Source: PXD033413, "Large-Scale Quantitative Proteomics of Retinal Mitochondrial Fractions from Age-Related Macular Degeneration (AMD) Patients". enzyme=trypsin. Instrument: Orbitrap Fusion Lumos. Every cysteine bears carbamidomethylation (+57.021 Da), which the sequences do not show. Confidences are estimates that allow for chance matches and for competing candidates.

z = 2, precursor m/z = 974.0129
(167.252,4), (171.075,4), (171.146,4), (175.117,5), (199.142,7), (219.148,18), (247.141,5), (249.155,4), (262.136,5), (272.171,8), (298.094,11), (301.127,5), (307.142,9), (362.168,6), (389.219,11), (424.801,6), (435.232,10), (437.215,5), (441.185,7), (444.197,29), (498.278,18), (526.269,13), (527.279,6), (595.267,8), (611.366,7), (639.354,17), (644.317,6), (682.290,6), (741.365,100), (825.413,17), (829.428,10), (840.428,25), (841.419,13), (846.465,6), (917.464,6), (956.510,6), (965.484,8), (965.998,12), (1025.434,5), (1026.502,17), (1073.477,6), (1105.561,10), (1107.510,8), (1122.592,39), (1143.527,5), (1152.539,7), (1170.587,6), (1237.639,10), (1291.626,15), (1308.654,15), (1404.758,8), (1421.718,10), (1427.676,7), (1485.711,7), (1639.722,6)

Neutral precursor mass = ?
From (m/z − 1.00728) × 2 we get 1946.011 Da.

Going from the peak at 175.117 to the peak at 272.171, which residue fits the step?
The spacing of 97.054 matches proline (P), whose residue mass is 97.053.

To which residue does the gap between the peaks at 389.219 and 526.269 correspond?
The spacing comes out at 137.050. That corresponds to histidine (H), residue mass 137.059.

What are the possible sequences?
* LFQHIADYLPSYARPR	firm

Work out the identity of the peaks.
175.12 (y1) | 272.17 (y2) | 389.22 (b3) | 498.28 (a4) | 526.27 (b4) | 639.35 (b5) | 825.41 (b7) | 829.43 (y7-NH3) | 846.47 (y7) | 917.46 (y15++) | 965.48 (precursor-NH3++) | 1105.56 (y9-NH3) | 1122.59 (y9) | 1237.64 (y10) | 1291.63 (y11-NH3) | 1308.65 (y11) | 1421.72 (y12)